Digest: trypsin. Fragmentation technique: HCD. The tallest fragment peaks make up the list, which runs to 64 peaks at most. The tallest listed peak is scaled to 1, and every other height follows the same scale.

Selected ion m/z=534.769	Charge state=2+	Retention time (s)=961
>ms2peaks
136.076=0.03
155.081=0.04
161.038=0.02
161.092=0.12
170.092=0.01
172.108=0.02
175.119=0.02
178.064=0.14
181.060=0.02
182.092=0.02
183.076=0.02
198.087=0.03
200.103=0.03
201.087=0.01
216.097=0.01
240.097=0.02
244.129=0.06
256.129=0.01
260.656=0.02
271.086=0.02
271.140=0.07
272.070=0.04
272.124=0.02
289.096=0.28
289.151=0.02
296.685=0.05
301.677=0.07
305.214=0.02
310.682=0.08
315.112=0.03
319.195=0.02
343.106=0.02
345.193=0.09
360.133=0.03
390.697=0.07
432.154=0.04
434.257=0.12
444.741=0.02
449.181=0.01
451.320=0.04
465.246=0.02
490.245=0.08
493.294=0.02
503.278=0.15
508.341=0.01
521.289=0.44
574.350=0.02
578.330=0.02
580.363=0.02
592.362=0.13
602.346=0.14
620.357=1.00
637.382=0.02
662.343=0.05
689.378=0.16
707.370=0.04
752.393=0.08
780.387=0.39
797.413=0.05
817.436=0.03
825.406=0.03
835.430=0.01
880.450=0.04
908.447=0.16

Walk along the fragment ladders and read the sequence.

With m/z 534.769 and charge 2+, the precursor has a neutral mass of 1067.523 Da.

Starting from water plus a proton (19.018), the y series reads from the C-terminus:
y2 161.092: +142.074 = perhaps A + A
y3 289.151: +128.059 = Q
y4 449.181: +160.030 = C(+57.02)
Intact peptide (MH+) less the final y ion: 619.35 = an unresolved gap

The b ladder begins at 1.007 (a proton) and is read from the N-terminus:
b1 434.257: +433.250 = E with the terminal +304.21
b2 521.289: +87.032 = S
b3 620.357: +99.068 = V
b4 780.387: +160.030 = C(+57.02)
b5 908.447: +128.060 = Q
Difference between MH+ less water and the last b ion: 142.07 = perhaps A + A

The steps fix [TMTpro]-ESVC[Carbamidomethyl]Q<gap 142.074>, where a mass stands for residues that they leave open.

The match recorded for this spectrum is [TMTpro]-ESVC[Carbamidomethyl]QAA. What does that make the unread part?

- AA: calculated 142.074, observed 142.074
Total: 1067.524 Da calculated, 1067.523 Da from the precursor.

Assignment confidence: very strong
Peak annotations: 161.092 y2+, 172.108 int QA-CO, 200.103 int QA, 271.140 y3-H2O+, 272.124 y3-NH3+, 289.096 int C[Carbamidomethyl]Q, 289.151 y3+, 305.214 whole tag, 360.133 int C[Carbamidomethyl]QA, 432.154 y4-NH3+, 434.257 b1+, 449.181 y4+, 493.294 a2+, 503.278 b2-H2O+, 521.289 b2+, 592.362 a3+, 602.346 b3-H2O+, 620.357 b3+, 752.393 a4+, 780.387 b4+, 880.450 a5+, 908.447 b5+